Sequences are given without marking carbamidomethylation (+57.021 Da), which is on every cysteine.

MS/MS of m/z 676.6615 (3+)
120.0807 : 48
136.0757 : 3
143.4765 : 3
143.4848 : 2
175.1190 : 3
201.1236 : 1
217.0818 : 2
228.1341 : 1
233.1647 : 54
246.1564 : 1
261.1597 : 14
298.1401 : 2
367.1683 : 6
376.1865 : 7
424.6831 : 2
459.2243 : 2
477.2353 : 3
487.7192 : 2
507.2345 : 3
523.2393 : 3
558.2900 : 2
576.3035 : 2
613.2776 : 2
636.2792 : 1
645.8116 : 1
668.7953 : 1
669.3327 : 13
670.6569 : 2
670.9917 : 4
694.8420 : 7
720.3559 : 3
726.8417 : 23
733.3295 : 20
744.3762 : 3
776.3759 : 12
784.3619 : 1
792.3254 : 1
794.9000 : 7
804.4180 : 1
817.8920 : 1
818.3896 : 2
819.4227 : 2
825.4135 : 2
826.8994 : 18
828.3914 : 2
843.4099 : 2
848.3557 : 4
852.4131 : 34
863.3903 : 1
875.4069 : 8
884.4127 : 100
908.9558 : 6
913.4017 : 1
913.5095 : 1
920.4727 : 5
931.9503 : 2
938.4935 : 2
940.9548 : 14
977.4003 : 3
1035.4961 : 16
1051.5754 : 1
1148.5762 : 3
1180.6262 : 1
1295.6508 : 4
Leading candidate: not identified
Neutral mass: 2026.963 Da

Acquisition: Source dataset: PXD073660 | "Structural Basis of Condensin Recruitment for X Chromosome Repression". Source organism: Caenorhabditis elegans. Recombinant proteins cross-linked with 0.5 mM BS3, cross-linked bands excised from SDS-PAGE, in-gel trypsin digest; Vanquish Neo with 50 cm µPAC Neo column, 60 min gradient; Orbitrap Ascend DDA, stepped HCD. Conditions of this sample: treatment: BS3 cross-linking; dose: 0.5 mM BS3; extract: in-gel trypsin digest of cross-linked bands. enzyme=trypsin. For these measurements the instrument was Orbitrap Ascend.